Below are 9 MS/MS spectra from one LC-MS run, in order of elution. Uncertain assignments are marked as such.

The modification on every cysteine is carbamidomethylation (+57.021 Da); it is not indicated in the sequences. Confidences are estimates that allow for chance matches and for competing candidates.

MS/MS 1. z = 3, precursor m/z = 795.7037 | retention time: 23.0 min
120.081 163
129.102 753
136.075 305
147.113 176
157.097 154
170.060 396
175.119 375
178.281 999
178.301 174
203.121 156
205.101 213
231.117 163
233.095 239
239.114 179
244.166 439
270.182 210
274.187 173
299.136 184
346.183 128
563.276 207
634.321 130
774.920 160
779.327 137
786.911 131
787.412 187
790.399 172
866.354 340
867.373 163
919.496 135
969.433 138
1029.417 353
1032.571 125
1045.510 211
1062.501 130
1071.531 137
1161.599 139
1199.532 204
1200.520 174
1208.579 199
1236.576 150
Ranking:
1) GATSLQQEIQEGIYSGSCYHR as its M+1 isotope (fairly high)
PTMs: only the fixed ones | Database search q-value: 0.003 | From protein: PAS domain-containing serine/threonine-protein kinase (Pask, Q8CEE6) | Species: Mus musculus | Order not fixed by the main ion series: G1-E11, G12-I13, G16-H20
Explained peaks: y1 (175.12), y6 (779.33), y7 (866.35), y8 (1029.42), y10 (1199.53), y16-NH3^2+ (969.43), b4-H2O (299.14), imm(Y) (136.08)

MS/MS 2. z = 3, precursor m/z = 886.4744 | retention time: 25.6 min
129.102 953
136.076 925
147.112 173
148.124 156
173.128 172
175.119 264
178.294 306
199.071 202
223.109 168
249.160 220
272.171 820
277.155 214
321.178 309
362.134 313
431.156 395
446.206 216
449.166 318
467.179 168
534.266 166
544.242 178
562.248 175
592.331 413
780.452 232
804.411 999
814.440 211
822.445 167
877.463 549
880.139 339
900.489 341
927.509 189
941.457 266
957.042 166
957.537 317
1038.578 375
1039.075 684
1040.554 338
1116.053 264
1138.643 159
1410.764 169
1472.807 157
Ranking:
1) ESYSIYIYKVLKQVHPDTGISSK as its M+2 isotope (high)
PTMs: none | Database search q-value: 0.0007 | From protein: Histone H2B type 1-A (H2bc1, P70696) | Species: Mus musculus | Order not fixed by the main ion series: E1-Y3, Y8-Q13, P16-D17, T18-I20
Explained peaks: y1 (147.11), y3 (321.18), y6 (592.33), y8 (804.41), y9 (941.46), y10 (1040.55), y16^2+ (900.49), y17^2+ (957.04), y18^2+ (1038.58), y20^2+ (1138.64), b4 (467.18), y1-H2O (129.10), b2-H2O (199.07), b3-H2O (362.13), b4-H2O (449.17), b5-H2O (562.25), prec-NH3^3+ (880.14), internal-IY-CO (249.16), internal-IY (277.16), imm(Y) (136.08), y17^2+ isotope (957.54), y18^2+ isotope (1039.08)

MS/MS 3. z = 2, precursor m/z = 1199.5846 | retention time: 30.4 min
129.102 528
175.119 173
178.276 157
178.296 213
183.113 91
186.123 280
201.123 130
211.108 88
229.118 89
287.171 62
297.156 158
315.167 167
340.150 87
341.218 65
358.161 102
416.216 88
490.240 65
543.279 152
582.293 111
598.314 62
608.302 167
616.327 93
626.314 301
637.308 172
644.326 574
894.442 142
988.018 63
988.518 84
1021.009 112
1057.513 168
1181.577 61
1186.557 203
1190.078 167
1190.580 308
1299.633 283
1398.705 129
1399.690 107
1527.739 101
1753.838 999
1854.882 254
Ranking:
1) EVEGKTPEEVIEYSAVFWER as its M+1 isotope (high)
PTMs: none | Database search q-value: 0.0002 | From protein: SWI/SNF-related matrix-associated actin-dependent regulator of chromatin subfamily A member 5 (Smarca5, Q91ZW3) | Species: Mus musculus | Order not fixed by the main ion series: E1-V2, G4-K5, P7-E8, S14-V16, W18-E19
Explained peaks: y1 (175.12), y3 (490.24), y4 (637.31), y7 (894.44), y8 (1057.51), y9 (1186.56), y10 (1299.63), y11 (1398.71), y12 (1527.74), y14 (1753.84), y15 (1854.88), b2 (229.12), b3 (358.16), b5 (543.28), b6 (644.33), b2-H2O (211.11), b3-H2O (340.15), b6-H2O (626.31), a2 (201.12), a6 (616.33), prec-H2O^2+ (1190.08), prec-NH3^2+ (1190.58), internal-GK (186.12), internal-GKT (287.17), internal-EGK-H2O (297.16), internal-EGK (315.17), internal-EGKT (416.22)

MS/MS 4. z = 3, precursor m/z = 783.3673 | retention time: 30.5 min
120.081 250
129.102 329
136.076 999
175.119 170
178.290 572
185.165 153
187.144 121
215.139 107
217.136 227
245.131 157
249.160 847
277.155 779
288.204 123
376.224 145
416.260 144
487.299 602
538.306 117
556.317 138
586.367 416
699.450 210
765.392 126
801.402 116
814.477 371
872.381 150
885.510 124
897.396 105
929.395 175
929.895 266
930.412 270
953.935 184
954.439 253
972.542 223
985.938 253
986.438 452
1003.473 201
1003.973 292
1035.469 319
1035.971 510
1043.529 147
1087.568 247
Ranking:
1) YLVLDEADRMLDM(ox)GFGPEMK as its M+2 isotope (very low)
2) YLVLDEADRMLDMGFGPEM(ox)K as its M+2 isotope (very low)
3) YLVLDEADRM(ox)LDMGFGPEMK as its M+2 isotope (very low)
These differ only in where the modification sits.
Explained peaks under the best match: y16^2+ (929.40), y17^2+ (985.94), y18^2+ (1035.47), b2 (277.16), b3 (376.22), y1-H2O (129.10), y16-CH4SO^2+ (897.40), y17-CH4SO^2+ (953.94), y18-CH4SO^2+ (1003.47), a2 (249.16), imm(F) (120.08), imm(Y) (136.08), y16^2+ isotope (929.90), y17-CH4SO^2+ isotope (954.44), y17^2+ isotope (986.44), y18-CH4SO^2+ isotope (1003.97), y18^2+ isotope (1035.97)

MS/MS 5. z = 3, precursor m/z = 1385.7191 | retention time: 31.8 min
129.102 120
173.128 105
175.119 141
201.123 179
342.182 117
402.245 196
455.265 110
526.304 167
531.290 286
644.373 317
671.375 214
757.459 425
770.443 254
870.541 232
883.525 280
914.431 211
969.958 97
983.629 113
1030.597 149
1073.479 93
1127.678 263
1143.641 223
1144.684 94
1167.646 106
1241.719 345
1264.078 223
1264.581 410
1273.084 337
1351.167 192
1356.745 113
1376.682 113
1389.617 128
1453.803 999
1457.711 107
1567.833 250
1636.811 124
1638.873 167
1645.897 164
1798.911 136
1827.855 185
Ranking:
1) SLLNKDVIFLKDCVGPEVEQACANPDNGSIILLENLR as its M+1 isotope (high)
PTMs: only the fixed ones | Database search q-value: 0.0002 | From protein: Phosphoglycerate kinase 2 (Pgk2, P09041) | Species: Mus musculus | Order not fixed by the main ion series: S1-L2, L3-D6, L10-V14, G15-A21, G28-S29, N35-L36
Explained peaks: y1 (175.12), y3 (402.25), y4 (531.29), y5 (644.37), y6 (757.46), y7 (870.54), y8 (983.63), y10 (1127.68), y11 (1241.72), y12 (1356.75), y13 (1453.80), y14 (1567.83), y15 (1638.87), y16 (1798.91), b2 (201.12), b6 (671.38), b7 (770.44), b8 (883.53), b9 (1030.60), b14 (1645.90), b24^2+ (1351.17), a2 (173.13)

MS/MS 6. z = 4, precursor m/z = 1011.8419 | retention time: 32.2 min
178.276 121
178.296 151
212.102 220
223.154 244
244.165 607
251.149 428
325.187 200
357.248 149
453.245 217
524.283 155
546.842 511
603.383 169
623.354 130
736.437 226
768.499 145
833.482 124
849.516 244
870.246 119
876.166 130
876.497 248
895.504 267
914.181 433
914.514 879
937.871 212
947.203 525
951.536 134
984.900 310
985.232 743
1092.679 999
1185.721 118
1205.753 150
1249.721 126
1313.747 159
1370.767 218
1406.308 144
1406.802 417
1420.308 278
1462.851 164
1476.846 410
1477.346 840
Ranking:
1) HLQLAIRNDEELNKLLGRVTIAQGGVLPNIQAVLLPK (low)
Explained peaks: y2 (244.17), y3 (357.25), y7 (768.50), y10 (1092.68), y10^2+ (546.84), y11 (1205.75), y11^2+ (603.38), y23^2+ (1185.72), b2 (251.15), b22^2+ (1249.72), b22^3+ (833.48), b23^2+ (1313.75), b23^3+ (876.17), b25^2+ (1370.77), b25^3+ (914.18), b26^2+ (1420.31), b26^3+ (947.20), b27^2+ (1476.85), b27^3+ (984.90), a2 (223.15), internal-PN (212.10), internal-LPN (325.19), internal-PNIQ (453.25), internal-PNIQA (524.28), internal-PNIQAV (623.35), b23^3+ isotope (876.50), b25^3+ isotope (914.51), b27^3+ isotope (985.23), b27^2+ isotope (1477.35)

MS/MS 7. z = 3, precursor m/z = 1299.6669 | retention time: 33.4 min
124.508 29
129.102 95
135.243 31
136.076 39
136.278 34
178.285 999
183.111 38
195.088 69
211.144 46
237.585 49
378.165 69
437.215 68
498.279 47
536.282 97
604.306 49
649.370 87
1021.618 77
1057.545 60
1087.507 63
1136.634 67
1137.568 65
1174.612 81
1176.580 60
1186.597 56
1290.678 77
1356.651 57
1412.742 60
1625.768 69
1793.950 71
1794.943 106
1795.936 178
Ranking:
1) HGLEVIYMIEPIDEYCVQQLKEFEGKTLVSVTK as its M+1 isotope (low)
Explained peaks: y30^2+ (1794.94), b2 (195.09), b4 (437.22), b5 (536.28), b6 (649.37), y1-H2O (129.10), imm(Y) (136.08)

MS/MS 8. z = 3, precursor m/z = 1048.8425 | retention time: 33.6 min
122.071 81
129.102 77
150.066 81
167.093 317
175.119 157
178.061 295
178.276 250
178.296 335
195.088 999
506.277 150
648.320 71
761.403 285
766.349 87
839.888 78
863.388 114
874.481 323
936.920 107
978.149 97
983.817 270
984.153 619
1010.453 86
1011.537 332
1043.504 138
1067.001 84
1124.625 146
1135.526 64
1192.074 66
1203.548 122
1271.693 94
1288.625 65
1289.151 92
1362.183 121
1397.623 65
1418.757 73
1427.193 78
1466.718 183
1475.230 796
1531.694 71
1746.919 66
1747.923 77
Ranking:
1) GHPEFSTNRQQDAQEFFLHLINMVER as its M+1 isotope (fairly high)
PTMs: none | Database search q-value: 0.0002 | From protein: Ubiquitin carboxyl-terminal hydrolase 5 (Usp5, P56399) | Species: Mus musculus | Order not fixed by the main ion series: G1-H2, P3-E4, S6-D12, A13-E15, N22-E25
Explained peaks: y1 (175.12), y5 (648.32), y6 (761.40), y7 (874.48), y8 (1011.54), y8^2+ (506.28), y9 (1124.63), y10 (1271.69), y11 (1418.76), y14 (1746.92), y21^2+ (1288.63), y22^2+ (1362.18), y24^2+ (1475.23), y24^3+ (983.82), b2 (195.09), b12 (1397.62), b15^2+ (863.39), b16^2+ (936.92), b17^2+ (1010.45), b18^2+ (1067.00), b19^2+ (1135.53), b20^2+ (1192.07), y24-NH3^2+ (1466.72), a2 (167.09), y24^3+ isotope (984.15), y14 isotope (1747.92)

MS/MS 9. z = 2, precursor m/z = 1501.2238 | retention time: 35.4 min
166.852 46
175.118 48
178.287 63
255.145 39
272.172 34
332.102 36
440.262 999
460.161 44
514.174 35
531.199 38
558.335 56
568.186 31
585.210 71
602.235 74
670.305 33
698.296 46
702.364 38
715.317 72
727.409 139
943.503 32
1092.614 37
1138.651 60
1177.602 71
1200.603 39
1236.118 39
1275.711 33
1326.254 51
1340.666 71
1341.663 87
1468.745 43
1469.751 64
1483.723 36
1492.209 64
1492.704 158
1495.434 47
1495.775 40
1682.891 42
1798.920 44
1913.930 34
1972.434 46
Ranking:
1) CGNQAAIMELDDTLKYSFLQFDPAPR as its M+1 isotope (high)
PTMs: only the fixed ones | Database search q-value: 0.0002 | Order not fixed by the main ion series: C1-N3, M8-D12, T13-K15, S17-F18, L19-Q20, F21-D22, P23-A24
Explained peaks: y1 (175.12), y2 (272.17), y4 (440.26), y6 (702.36), y8 (943.50), y10 (1177.60), y11 (1340.67), y14 (1682.89), b3 (332.10), b4 (460.16), b5 (531.20), b6 (602.24), b7 (715.32), y2-NH3 (255.15), b5-NH3 (514.17), b6-NH3 (585.21), b7-NH3 (698.30), prec-NH3^2+ (1492.21), y11 isotope (1341.66), prec-NH3^2+ isotope (1492.70)

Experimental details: This one is from Mus musculus. Adult mouse testis lysate in nondenaturing buffer; IP with anti-SMG6, anti-SMG7 or rabbit IgG on Dynabeads Protein G; washed; nanoLC (C18, 30 min gradient) Orbitrap MS with HCD data-dependent acquisition. Experimental condition: material: chromatoid body from testis; genotype: control (Smg6 floxed, Ngn3-Cre negative); extract: DDX4 immunoprecipitation (chromatoid body isolation). The proteins were cleaved with trypsin. Note that the data were acquired on LTQ Orbitrap Elite with HCD fragmentation.